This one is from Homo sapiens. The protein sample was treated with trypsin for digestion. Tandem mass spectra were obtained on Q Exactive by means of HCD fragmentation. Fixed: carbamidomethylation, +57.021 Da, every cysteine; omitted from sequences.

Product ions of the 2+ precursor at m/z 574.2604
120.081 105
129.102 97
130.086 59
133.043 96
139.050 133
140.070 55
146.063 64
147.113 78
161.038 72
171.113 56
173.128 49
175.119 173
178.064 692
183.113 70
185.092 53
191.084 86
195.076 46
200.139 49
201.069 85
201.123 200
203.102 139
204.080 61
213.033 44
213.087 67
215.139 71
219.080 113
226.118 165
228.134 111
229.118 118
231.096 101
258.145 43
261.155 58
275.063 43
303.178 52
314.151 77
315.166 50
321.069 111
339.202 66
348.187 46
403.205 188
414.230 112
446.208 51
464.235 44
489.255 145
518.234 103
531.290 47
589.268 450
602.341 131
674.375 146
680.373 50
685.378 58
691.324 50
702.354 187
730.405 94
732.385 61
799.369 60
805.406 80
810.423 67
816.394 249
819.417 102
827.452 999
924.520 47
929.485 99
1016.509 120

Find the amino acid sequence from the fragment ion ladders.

The neutral mass is 1146.506 Da for the 2+ precursor at m/z 574.2604.

y ladder from the C-terminus, baseline water + proton = 19.018:
y1 175.119: +156.101 = R
y2 303.178: +128.059 = Q
y3 489.255: +186.077 = W
y4 602.341: +113.086 = L/I
y5 730.405: +128.064 = Q
y6 827.452: +97.047 = P
Difference between MH+ and the last y ion: 320.06 = perhaps C(+57.02) + C(+57.02)

Result: [320.06]PQLWQR, incomplete where a mass is shown. L = Leu or Ile.

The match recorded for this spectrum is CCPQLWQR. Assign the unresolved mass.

Gap 320.06 -> C(cam)C(cam) (320.061)
Peptide mass: 1146.506 Da (calculated).

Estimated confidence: 0.99
Peak assignments: 175.12 y1, 303.18 y2, 489.26 y3, 602.34 y4, 730.41 y5, 827.45 y6, 414.23 y6++, 321.07 b2, 810.42 y6-NH3, 133.04 a1, 339.20 int. PQL